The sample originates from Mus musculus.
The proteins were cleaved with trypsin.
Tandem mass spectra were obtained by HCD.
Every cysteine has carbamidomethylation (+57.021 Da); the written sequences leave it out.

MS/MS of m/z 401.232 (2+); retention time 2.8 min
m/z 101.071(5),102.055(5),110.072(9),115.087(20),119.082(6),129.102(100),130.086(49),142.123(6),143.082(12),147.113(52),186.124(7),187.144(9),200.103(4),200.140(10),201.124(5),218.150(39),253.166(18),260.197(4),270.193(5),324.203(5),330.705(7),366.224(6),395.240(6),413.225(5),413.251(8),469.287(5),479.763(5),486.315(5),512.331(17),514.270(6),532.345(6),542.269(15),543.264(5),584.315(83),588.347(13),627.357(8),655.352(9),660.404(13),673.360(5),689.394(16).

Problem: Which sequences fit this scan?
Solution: IRAAGDAK [99%]

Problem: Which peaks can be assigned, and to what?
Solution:
m/z 115.087: internal AA-CO
m/z 129.102: y1-H2O
m/z 130.086: y1-NH3
m/z 143.082: internal AA
m/z 147.113: y1
m/z 200.103: internal AAG
m/z 200.140: y2-H2O
m/z 201.124: y2-NH3
m/z 218.150: y2
m/z 253.166: b2-NH3
m/z 270.193: b2
m/z 324.203: b3-NH3
m/z 395.240: b4-NH3
m/z 469.287: b5
m/z 584.315: b6
m/z 627.357: a7
m/z 655.352: b7

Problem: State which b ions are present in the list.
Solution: b2, b5, b6 and b7.